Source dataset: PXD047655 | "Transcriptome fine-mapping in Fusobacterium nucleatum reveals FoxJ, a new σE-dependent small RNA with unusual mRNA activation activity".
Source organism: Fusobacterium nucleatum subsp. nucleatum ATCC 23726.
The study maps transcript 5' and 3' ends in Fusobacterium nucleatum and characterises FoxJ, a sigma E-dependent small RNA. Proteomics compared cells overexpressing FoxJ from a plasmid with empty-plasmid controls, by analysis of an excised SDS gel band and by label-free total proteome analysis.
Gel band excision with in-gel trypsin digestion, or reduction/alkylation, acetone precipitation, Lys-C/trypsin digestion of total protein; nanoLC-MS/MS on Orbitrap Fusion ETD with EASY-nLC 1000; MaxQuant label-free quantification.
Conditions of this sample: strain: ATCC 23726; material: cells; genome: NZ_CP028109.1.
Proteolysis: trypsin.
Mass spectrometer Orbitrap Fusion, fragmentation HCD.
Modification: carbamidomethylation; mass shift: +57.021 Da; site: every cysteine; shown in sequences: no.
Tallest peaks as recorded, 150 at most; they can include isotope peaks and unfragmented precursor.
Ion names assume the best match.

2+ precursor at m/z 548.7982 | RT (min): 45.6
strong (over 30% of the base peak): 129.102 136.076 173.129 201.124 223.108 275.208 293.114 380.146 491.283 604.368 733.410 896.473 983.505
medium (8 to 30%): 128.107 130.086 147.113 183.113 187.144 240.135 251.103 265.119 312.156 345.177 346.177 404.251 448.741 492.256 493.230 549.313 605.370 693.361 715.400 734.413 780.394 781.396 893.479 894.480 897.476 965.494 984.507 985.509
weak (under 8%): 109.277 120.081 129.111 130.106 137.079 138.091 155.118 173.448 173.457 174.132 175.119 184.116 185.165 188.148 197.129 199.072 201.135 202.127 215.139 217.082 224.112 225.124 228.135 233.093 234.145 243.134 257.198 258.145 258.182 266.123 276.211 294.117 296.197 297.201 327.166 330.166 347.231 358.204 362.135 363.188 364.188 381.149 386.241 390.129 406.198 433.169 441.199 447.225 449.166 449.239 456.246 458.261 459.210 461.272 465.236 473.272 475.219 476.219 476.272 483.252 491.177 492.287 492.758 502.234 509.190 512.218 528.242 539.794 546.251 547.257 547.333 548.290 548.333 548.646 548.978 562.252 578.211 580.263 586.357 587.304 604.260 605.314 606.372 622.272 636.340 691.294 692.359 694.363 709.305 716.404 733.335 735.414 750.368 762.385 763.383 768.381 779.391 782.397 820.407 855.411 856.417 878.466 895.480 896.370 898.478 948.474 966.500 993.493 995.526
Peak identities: 147.113 = y1, 275.208 = y2, 404.251 = y3, 491.283 = y4, 604.368 = y5, 733.410 = y6, 896.473 = y7, 448.741 = y7 2+, 983.505 = y8, 492.256 = y8 2+, 201.124 = b2, 364.188 = b3, 493.230 = b4, 129.102 = y1-H2O, 130.086 = y1-NH3, 257.198 = y2-H2O, 258.182 = y2-NH3, 386.241 = y3-H2O, 473.272 = y4-H2O, 586.357 = y5-H2O, 715.400 = y6-H2O, 358.204 = y6-H2O 2+, 878.466 = y7-H2O, 965.494 = y8-H2O, 483.252 = y8-H2O 2+, 183.113 = b2-H2O, 475.219 = b4-H2O, 173.129 = a2, 465.236 = a4, 539.794 = prec-H2O 2+, 199.072 = SE-H2O internal, 215.139 = EI-CO internal, 217.082 = SE internal, 223.108 = SY-CO internal, 225.124 = EI-H2O internal, 233.093 = SY-H2O internal, 240.135 = EK-H2O internal, 243.134 = EI internal, 251.103 = SY internal, 258.145 = EK internal, 265.119 = YE-CO internal, 293.114 = YE internal, 312.156 = EIS-H2O internal, 327.166 = SEK-H2O internal, 330.166 = EIS internal, 345.177 = SEK internal, 362.135 = SYE-H2O internal, 380.146 = SYE internal, 406.198 = YEI internal, 458.261 = ISEK internal, 459.210 = EISE internal, 136.076 = Imm-Y, 130.106 = y1-H2O isotope, 137.079 = Imm-Y isotope, 174.132 = a2 isotope, 184.116 = b2-H2O isotope, 202.127 = b2 isotope, 224.112 = SY-CO internal isotope, 266.123 = YE-CO internal isotope, 276.211 = y2 isotope, 294.117 = YE internal isotope, 381.149 = SYE internal isotope, 449.239 = y7 2+ isotope, 476.219 = b4-H2O isotope, 492.287 = y4 isotope, 492.758 = y8 2+ isotope, 605.370 = y5 isotope, 606.372 = y5 2nd isotope, 716.404 = y6-H2O isotope, 734.413 = y6 isotope, 735.414 = y6 2nd isotope, 897.476 = y7 isotope, 898.478 = y7 2nd isotope, 966.500 = y8-H2O isotope, 984.507 = y8 isotope, 985.509 = y8 2nd isotope
Proposed peptide: ISYEISEKK
Reliability: 0.99
Modifications: none
Elemental formula: C49H81N11O17
Mass error: +0.6 ppm
Matched intensity: 77%
Protein match: Pseudaminic acid synthase (pseI, D5RFF8)